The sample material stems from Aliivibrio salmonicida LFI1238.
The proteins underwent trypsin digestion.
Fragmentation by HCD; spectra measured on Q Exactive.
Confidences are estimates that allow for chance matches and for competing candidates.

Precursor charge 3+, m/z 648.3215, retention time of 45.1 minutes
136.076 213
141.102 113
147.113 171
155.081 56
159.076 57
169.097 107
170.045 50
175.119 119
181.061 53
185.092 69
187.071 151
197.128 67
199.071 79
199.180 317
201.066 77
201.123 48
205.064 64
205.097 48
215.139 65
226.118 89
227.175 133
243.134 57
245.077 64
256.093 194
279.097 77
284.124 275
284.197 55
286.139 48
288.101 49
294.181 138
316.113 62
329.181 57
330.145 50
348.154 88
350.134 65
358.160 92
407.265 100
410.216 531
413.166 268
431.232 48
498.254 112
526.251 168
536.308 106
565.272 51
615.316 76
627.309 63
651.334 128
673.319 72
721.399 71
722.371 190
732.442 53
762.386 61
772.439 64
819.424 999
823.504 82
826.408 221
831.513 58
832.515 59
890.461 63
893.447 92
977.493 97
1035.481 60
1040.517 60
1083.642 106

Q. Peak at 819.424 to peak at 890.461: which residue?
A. The distance between the peaks is 71.037, which fits the residue mass of alanine (A), 71.037.

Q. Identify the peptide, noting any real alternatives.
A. IIGM[Oxidation]TTFGESAPADELFK
Reliability: secure, 99%
Also possible: none

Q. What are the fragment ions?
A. 819.424 is y7 | 410.216 is y7++ | 199.180 is a2 | 284.124 is PAD internal | 413.166 is PADE internal | 722.371 is y6 | 147.113 is y1 | 526.251 is PADEL internal | 187.071 is GE internal | 294.181 is y2 | 227.175 is b2 | 651.334 is y5 | 141.102 is AP-CO internal | 169.097 is AP internal | 536.308 is y4 | 407.265 is y3 | 977.493 is y9 | 358.160 is DEL internal | 615.316 is b6-H2O | 673.319 is PADELF internal | 215.139 is EL-CO internal | 245.077 is DE internal | 205.064 is GM[Oxidation] internal | 890.461 is y8 | 316.113 is ADE internal | 762.386 is b7-H2O | 1035.481 is b10-H2O | 243.134 is EL internal | 159.076 is SA internal | 284.197 is b3 | 431.232 is b4 | 205.097 is FG internal

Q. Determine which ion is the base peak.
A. Ion y7 is the peak at m/z 819.424: the last 7 residues (PADELFK), charge 1+.